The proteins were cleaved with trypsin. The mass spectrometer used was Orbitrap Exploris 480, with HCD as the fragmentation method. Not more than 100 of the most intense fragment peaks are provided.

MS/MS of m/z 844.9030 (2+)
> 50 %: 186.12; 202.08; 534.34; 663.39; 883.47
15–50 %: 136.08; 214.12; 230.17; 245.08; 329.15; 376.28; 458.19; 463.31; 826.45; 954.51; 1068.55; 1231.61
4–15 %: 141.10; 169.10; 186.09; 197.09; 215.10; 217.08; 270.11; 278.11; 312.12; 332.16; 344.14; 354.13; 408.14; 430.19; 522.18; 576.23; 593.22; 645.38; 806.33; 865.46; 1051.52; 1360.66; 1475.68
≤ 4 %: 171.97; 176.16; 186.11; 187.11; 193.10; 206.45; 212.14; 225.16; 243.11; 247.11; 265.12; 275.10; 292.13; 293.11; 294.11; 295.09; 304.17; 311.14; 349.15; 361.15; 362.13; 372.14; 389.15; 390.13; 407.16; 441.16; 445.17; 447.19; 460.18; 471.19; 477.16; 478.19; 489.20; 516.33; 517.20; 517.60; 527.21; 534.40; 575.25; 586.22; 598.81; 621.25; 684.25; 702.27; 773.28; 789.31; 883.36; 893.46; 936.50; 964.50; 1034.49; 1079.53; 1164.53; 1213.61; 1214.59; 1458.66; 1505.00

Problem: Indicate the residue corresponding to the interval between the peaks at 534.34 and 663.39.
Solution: The peaks are 129.05 apart, matching glutamate (E) with residue mass 129.04.

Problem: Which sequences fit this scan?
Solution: NVDEYNAGYEASK(tmt)
Estimated probability: 99%
Could also be: none found

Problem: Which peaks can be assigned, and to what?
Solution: y1 = 376.28, y2 = 463.31, y3 = 534.34, y4 = 663.39, y5 = 826.45, y6 = 883.47, y7 = 954.51, y8 = 1068.55, y9 = 1231.61, y10 = 1360.66, y11 = 1475.68, b2 = 214.12, b3 = 329.15, b4 = 458.19, b5 = 621.25, b7 = 806.33, y3-H2O = 516.33, y4-H2O = 645.38, y6-H2O = 865.46, y7-H2O = 936.50, y8-NH3 = 1051.52, y9-H2O = 1213.61, y9-NH3 = 1214.59, y11-NH3 = 1458.66, b2-NH3 = 197.09, b3-H2O = 311.14, b3-NH3 = 312.12, b4-NH3 = 441.16, b7-NH3 = 789.31, a2 = 186.12, a4 = 430.19, internal NA = 186.09, internal VD-CO = 187.11, internal VD = 215.10, internal DE-CO = 217.08, internal NAG = 243.11, internal DE = 245.08, internal EY-CO = 265.12, internal EY-H2O = 275.10, internal YN = 278.11, internal AGY = 292.13, internal EY = 293.11, internal VDE = 344.14, internal YNA = 349.15, internal EYN-H2O = 389.15, internal DEY-H2O = 390.13, internal EYN = 407.16, internal DEY = 408.14, internal EYNA = 478.19, internal DEYN = 522.18, imm Y = 136.08, tag ion = 230.17

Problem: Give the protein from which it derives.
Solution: Cytochrome c (EU348_18240, A0A411DRL5, Chryseobacterium indologenes), residues 94 to 106.

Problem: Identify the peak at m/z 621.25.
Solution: The peak at m/z 621.25 is assigned to b5, which represents the first 5 residues (NVDEY), charge 1+.

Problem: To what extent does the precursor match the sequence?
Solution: A theoretical m/z of 844.9019 puts the error at +1.3 ppm.

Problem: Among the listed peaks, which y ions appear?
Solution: y1, y2, y3, y4, y5, y6, y7, y8, y9, y10 and y11.